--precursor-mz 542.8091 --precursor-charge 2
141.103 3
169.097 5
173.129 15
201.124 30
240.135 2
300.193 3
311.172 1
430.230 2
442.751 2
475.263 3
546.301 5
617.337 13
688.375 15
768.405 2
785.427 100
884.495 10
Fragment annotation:
475.263 y4
546.301 y5
617.337 y6
688.375 y7
785.427 y8
884.495 y9
442.751 y9^2+
201.124 b2
300.193 b3
768.405 y8-NH3
173.129 a2
141.103 int(PA-CO)
169.097 int(PA)
240.135 int(PAA)
311.172 int(PAAA)
Candidate peptides: {"TVVPAAATAQR": 0.99}
Intensity explained: 99%
Backbone bonds with an ion: 6 of 10
Measured neutral mass: 1083.604 Da

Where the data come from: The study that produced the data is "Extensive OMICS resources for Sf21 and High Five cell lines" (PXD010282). Species listed for the study: Spodoptera frugiperda and Trichoplusia ni. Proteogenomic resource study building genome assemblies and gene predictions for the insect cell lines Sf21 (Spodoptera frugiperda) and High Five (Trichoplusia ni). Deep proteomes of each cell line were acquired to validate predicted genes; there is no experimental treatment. Conditions of this sample: strain: High Five; material: cells; extract: tryptic peptides, high pH reversed-phase prefractionated; method: MaxQuant Andromeda peak list, HCD FTMS. Protease used: trypsin. Fragment m/z values are singly charged equivalents where a charge could be assigned, and as recorded otherwise.